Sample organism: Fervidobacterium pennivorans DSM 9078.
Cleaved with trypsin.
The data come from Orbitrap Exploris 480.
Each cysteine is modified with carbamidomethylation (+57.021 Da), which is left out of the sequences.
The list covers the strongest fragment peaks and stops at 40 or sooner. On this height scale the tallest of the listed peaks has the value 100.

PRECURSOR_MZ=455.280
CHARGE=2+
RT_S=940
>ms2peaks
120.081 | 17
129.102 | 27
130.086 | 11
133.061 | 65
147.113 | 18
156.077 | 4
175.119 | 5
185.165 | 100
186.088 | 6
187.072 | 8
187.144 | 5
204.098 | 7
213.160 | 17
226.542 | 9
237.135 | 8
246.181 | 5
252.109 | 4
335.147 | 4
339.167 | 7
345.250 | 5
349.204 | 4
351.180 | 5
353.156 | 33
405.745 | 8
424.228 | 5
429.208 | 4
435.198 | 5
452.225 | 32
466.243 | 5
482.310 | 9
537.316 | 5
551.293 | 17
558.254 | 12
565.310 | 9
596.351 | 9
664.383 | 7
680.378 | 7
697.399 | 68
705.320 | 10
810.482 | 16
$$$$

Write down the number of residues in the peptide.
Number of residues: 8.

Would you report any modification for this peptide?
No modifications to list.

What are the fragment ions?
147.113 is y(1) +K, 246.181 is y(2) +V, 345.250 is y(3) +V, 482.310 is y(4) +H, 596.351 is y(5) +N, 697.399 is y(6) +T, 349.204 is y(6)(2+), 810.482 is y(7) +I, 405.745 is y(7)(2+), 213.160 is b(2) +VI, 565.310 is b(5) +TNH, 664.383 is b(6) +V, 129.102 is y(1)-18, 130.086 is y(1)-17, 680.378 is y(6)-17, 185.165 is a(2), 537.316 is a(5), 237.135 is int(HV), 252.109 is int(NH), 335.147 is int(TNH-18), 351.180 is int(NHV), 353.156 is int(TNH), 452.225 is int(TNHV), 466.243 is int(ITNH)

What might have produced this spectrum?
VITNHVVK 0.99

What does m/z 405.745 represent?
The peak at m/z 405.745 belongs to y(7)(2+), i.e. the last 7 residues (ITNHVVK), charge 2+.

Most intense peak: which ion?
That peak, m/z 185.165, is a(2): the first 2 residues (VI), charge 1+, minus CO.